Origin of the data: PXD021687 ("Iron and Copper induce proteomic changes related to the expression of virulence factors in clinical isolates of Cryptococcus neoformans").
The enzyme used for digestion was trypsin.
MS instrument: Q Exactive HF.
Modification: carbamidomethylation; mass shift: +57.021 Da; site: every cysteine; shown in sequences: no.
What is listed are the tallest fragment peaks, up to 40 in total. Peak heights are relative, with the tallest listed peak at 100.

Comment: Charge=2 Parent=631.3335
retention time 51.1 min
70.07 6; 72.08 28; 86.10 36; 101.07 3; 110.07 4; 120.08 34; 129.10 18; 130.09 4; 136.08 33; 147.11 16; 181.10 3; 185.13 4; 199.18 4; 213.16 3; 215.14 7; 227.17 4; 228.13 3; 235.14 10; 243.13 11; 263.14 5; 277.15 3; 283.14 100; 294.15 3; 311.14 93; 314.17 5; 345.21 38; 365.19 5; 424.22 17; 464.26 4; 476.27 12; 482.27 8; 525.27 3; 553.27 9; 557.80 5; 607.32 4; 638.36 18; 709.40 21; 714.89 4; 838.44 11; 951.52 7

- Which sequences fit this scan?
  FYLEAGVHPTK
Confidence: very strong
Next best: -

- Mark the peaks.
  70.07 immonium P; 72.08 immonium V; 86.10 immonium L/I; 110.07 immonium H; 120.08 immonium F; 129.10 y1-H2O; 130.09 y1-NH3; 136.08 immonium Y; 147.11 y1; 215.14 internal LE-CO; 228.13 internal AGV; 243.13 internal LE; 277.15 internal YL; 283.14 a2; 294.15 internal GVH; 311.14 b2; 314.17 internal LEA; 345.21 y3; 365.19 internal AGVH; 424.22 b3; 464.26 y4-H2O; 476.27 y9²⁺; 482.27 y4; 525.27 a4; 553.27 b4; 557.80 y10²⁺; 638.36 y6; 709.40 y7; 838.44 y8; 951.52 y9

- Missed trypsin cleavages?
  There are none.

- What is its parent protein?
  chitinase (CNAG_03412, J9VT91), residues 302 to 312.